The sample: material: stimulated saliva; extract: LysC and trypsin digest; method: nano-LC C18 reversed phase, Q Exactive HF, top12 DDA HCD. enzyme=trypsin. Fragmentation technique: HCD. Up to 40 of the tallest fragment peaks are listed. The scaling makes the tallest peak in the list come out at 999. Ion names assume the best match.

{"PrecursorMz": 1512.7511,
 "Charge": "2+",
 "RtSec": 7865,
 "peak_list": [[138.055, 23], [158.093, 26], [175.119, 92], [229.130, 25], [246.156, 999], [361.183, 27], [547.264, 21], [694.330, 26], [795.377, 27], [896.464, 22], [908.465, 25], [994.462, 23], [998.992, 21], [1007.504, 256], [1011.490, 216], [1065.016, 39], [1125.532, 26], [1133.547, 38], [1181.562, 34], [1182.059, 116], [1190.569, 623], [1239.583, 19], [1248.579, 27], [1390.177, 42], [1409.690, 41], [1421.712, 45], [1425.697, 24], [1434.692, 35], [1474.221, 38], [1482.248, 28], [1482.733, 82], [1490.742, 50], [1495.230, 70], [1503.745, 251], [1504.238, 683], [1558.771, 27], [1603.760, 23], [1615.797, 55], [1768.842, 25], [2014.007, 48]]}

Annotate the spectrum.
246.16: y2, 1504.24: parent-17(2+), 1190.57: y22(2+), 1007.50: y19(2+), 1503.75: parent-18(2+), 1011.49: b9, 1182.06: y22-17(2+), 175.12: y1, 1615.80: y16, 2014.01: y19, 1421.71: y14, 1390.18: b26(2+), 1409.69: b12, 1065.02: y20(2+), 1133.55: y21(2+), 1181.56: y22-18(2+), 361.18: y3, 1558.77: y15, 795.38: y6, 694.33: y5, 1125.53: b10, 158.09: y1-17, 908.47: y7, 229.13: y2-17, 1425.70: b27(2+), 994.46: b9-17, 1603.76: b14, 896.46: b8, 998.99: y19-17(2+), 547.26: y4

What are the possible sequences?
ALVFVDNHDNQRGHGAGGASILTFWDAR
ID confidence: 99%
Alternative assignments: -

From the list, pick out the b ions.
b8, b9, b10, b12, b14, b26 and b27.

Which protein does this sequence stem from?
Pancreatic alpha-amylase (AMY2A, P04746), residues 307 to 334; number of other genes with the same peptide: 4.

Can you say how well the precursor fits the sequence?
The theoretical value, m/z 1512.7448, yields a relative error of +4.2 ppm.

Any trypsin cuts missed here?
1, after R12.